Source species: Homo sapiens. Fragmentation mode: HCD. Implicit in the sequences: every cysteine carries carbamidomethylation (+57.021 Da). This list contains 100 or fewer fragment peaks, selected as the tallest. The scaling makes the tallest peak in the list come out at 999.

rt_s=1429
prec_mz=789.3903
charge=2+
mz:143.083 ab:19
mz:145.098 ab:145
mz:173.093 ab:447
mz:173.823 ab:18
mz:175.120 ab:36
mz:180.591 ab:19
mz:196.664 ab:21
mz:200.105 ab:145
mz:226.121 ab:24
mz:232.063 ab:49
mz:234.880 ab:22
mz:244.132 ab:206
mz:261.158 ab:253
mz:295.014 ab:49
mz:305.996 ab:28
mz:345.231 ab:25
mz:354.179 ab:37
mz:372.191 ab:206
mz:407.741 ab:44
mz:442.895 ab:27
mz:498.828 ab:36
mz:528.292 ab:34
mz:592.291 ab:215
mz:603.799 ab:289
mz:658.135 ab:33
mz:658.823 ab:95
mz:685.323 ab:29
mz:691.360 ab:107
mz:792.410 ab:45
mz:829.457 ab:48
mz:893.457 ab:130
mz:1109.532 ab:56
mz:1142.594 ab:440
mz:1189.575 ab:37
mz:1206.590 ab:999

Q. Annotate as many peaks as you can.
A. 175.120 y1; 592.291 y5; 691.360 y6; 792.410 y7; 893.457 y8; 1109.532 y10; 1206.590 y11; 603.799 y11²⁺; 173.093 b2; 244.132 b3; 372.191 b4; 685.323 b7; 528.292 y5-CH4SO; 829.457 y8-CH4SO; 1142.594 y11-CH4SO; 658.823 y12-H2O²⁺; 226.121 b3-H2O; 354.179 b4-H2O; 145.098 a2; 143.083 AA internal; 200.105 AQ internal

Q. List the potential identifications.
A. TAAQPSETTVGNM[+15.9949]VR [99%]